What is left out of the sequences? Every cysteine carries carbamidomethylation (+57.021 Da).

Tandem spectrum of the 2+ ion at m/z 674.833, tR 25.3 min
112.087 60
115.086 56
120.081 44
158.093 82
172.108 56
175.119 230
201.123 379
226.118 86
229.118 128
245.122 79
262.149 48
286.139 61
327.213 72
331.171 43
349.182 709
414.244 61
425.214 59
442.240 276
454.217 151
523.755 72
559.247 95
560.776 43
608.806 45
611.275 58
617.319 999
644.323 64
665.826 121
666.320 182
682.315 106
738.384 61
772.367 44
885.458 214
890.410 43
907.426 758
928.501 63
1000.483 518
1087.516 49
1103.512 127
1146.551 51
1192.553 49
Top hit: DLGRPQAFDSSR (99%)
Share of listed intensity explained: 93%; Backbone bonds with an ion: 10 of 11; Residues whose order the peaks leave open: P5-Q6
Ions assigned:
112.087 60 immonium R-NH3
115.086 56 n/a
120.081 44 immonium F
158.093 82 y1-NH3
172.108 56 n/a
175.119 230 y1
201.123 379 a2
226.118 86 PQ internal
229.118 128 b2
245.122 79 y2-NH3
262.149 48 y2
286.139 61 b3
327.213 72 LGR internal
331.171 43 y3-H2O
349.182 709 y3
414.244 61 a4
425.214 59 b4-NH3
442.240 276 b4
454.217 151 y8²⁺
523.755 72 y9-NH3²⁺
559.247 95 PQAFD internal
560.776 43 y10²⁺
608.806 45 y11-NH3²⁺
611.275 58 y5
617.319 999 y11²⁺
644.323 64 n/a
665.826 121 parent-H2O²⁺
666.320 182 parent-NH3²⁺
682.315 106 y6
738.384 61 b7
772.367 44 n/a
885.458 214 b8
890.410 43 n/a
907.426 758 y8
928.501 63 n/a
1000.483 518 b9
1087.516 49 b10
1103.512 127 y10-NH3
1146.551 51 n/a
1192.553 49 n/a

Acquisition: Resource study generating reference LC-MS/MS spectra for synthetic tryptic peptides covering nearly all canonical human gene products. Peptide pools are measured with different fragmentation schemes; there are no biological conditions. Recorded for this sample: run type: standard. Fragmentation mode: HCD. The sample consists of synthetic peptides.